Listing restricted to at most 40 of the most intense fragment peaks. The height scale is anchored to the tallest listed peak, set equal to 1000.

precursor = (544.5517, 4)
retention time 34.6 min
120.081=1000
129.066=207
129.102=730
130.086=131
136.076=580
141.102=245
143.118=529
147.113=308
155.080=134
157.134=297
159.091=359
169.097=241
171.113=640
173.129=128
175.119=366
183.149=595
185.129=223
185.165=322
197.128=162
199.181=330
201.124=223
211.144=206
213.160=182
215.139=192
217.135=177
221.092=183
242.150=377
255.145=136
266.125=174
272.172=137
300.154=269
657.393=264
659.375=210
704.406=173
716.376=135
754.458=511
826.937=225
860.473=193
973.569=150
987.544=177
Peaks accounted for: 175.12 [y1] | 272.17 [y2] | 704.41 [y6] | 987.54 [y8] | 826.94 [y14²⁺] | 129.07 [b2] | 242.15 [b3] | 255.15 [y2-NH3] | 716.38 [PWGIYV internal] | 136.08 [immonium Y] | 159.09 [immonium W]
Sequences that fit: {"AGLAPISHDGIRPWGIYVPR": "good"}
Modifications: none
Elemental formula: C101H155N29O25
Monoisotopic mass: 2174.1749 Da
Precursor mass error: +1.3 ppm
Bond coverage: 7 of 19
Source protein: Hexosyltransferase (B3GNT3, A0A8V1ACG2)
Protein positions: 313-332
Organism: Gallus gallus

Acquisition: This sample is of Gallus gallus origin. Sample details: material: enrichment culture cell pellet from caecal digesta; treatment: 13C-labelled myo-inositol, 1 mM; dose: 1 mM; time: 8 hour incubation; medium: anaerobic minimal medium, 39 °C. Proteins were proteolysed with trypsin. Acquisition details: instrument Q Exactive HF, fragmentation HCD.